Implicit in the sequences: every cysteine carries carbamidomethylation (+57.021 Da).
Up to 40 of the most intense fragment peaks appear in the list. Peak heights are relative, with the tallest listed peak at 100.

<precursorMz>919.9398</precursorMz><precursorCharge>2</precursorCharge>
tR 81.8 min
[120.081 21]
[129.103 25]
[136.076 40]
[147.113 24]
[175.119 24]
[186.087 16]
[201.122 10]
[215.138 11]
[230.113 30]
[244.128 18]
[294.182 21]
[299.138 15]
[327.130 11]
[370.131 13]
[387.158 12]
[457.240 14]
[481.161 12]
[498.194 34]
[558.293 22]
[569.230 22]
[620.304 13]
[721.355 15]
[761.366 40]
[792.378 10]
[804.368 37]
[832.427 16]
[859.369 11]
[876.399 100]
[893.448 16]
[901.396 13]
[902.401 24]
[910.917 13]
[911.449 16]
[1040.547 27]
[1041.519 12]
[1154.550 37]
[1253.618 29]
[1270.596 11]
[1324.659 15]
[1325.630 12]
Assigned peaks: 147.113 -> y1, 294.182 -> y2, 457.240 -> y3, 558.293 -> y4, 721.355 -> y5, 792.378 -> y6, 893.448 -> y7, 1154.550 -> y9, 1253.618 -> y10, 1324.659 -> y11, 186.087 -> b2, 387.158 -> b4, 129.103 -> y1-H2O, 876.399 -> y7-NH3, 370.131 -> b4-NH3, 498.194 -> b5-NH3, 569.230 -> b6-NH3, 910.917 -> p-H2O 2+, 120.081 -> F immonium, 136.076 -> Y immonium
First choice: QGSNQAVNFTAYTYFK
ID confidence: 99%
Molecular formula: C84H119N21O26
Calculated monoisotopic mass: 1837.8635 Da
Backbone bonds with an ion: 12 of 15
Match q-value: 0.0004

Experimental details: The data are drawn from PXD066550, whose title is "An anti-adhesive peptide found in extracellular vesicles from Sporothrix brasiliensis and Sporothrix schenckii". Sample from Sporothrix sp. Digested with trypsin. Instrument used: Orbitrap Exploris 480. Fragmentation used: HCD.